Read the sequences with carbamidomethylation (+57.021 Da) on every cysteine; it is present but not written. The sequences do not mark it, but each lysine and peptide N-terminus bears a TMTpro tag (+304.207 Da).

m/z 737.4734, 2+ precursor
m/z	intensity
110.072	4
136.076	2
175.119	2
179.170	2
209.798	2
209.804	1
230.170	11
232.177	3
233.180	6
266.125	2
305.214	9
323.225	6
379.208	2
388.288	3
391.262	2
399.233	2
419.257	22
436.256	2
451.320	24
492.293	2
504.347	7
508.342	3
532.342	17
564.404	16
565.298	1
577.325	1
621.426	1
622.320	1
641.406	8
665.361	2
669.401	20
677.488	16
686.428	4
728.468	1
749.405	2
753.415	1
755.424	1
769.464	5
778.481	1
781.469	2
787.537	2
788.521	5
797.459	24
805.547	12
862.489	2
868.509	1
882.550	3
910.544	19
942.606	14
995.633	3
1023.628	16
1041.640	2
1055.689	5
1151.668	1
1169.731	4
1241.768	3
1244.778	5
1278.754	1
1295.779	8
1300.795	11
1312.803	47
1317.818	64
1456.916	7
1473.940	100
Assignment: NLHQLLK (high, 99%)
Modified residues: only the fixed ones | Chemical formula: C55[13C]14H118N14[15N]4O16 | Backbone bonds with an ion: 6 of 6 | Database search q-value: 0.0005 | Precursor neutral mass: 1472.932 Da
What each peak is: 110.072 [H immonium], 266.125 [internal-HQ], 305.214 [intact tag], 379.208 [internal-LHQ], 391.262 [a1], 399.233 [b4^2], 419.257 [b1], 451.320 [y1], 492.293 [internal-LHQL], 504.347 [a2], 532.342 [b2], 564.404 [y2], 641.406 [a3], 669.401 [b3], 677.488 [y3], 728.468 [precursor-18^2], 769.464 [a4], 787.537 [y4-18], 788.521 [y4-17], 797.459 [b4], 805.547 [y4], 882.550 [a5], 910.544 [b5], 942.606 [y5], 995.633 [a6], 1023.628 [b6], 1055.689 [y6], 1473.940 [precursor]

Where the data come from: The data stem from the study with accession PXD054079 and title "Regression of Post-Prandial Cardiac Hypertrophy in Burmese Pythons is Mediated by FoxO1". Source organism: Python bivittatus. Sample conditions: material: heart ventricle tissue; mixed: pooled feeding timepoints (TMT multiplex). Enzyme used for proteolysis: trypsin. Spectra were acquired on Q Exactive HF-X. Fragments with a clear isotope pattern were recalculated as singly charged ions.